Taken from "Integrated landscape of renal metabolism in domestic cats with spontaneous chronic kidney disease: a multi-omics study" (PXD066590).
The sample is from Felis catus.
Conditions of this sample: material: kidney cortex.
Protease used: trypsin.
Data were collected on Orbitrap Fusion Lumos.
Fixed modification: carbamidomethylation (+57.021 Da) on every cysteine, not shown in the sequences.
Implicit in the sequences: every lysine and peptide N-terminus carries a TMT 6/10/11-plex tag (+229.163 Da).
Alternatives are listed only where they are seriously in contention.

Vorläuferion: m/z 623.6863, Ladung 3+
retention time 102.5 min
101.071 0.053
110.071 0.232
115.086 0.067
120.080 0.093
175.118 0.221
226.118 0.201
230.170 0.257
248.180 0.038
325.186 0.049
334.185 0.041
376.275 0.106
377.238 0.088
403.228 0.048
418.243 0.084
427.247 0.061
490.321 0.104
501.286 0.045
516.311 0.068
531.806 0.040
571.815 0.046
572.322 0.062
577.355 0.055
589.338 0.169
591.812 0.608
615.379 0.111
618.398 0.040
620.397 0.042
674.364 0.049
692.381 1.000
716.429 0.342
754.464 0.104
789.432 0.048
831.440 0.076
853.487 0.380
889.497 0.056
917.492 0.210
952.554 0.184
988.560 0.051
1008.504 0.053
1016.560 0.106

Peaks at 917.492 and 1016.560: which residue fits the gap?
Taking the difference yields 99.068, in agreement with valine (V), residue mass 99.068.

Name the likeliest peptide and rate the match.
* FLSDPQVHTVLVER - secure

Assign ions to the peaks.
101.071 [immonium Q], 110.071 [immonium H], 120.080 [immonium F], 175.118 [y1], 226.118 [int. PQ], 230.170 [cleaved tag], 325.186 [int. PQV], 377.238 [b1], 403.228 [y3], 418.243 [y7-H2O++], 427.247 [y7++], 490.321 [b2], 516.311 [y4], 531.806 [y9-H2O++], 577.355 [b3], 589.338 [y10++], 615.379 [y5], 674.364 [b4-H2O], 692.381 [b4], 716.429 [y6], 789.432 [b5], 853.487 [y7], 889.497 [a6], 917.492 [b6], 952.554 [y8], 988.560 [a7], 1016.560 [b7]

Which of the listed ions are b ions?
b1, b2, b3, b4, b5, b6 and b7.

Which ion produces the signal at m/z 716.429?
What appears at m/z 716.429 is y6, namely the last 6 residues (TVLVER), charge 1+.

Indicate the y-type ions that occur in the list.
y1, y3, y4, y5, y6, y7, y8 and y10.

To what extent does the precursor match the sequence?
The theoretical value, m/z 623.6859, yields a relative error of +0.6 ppm.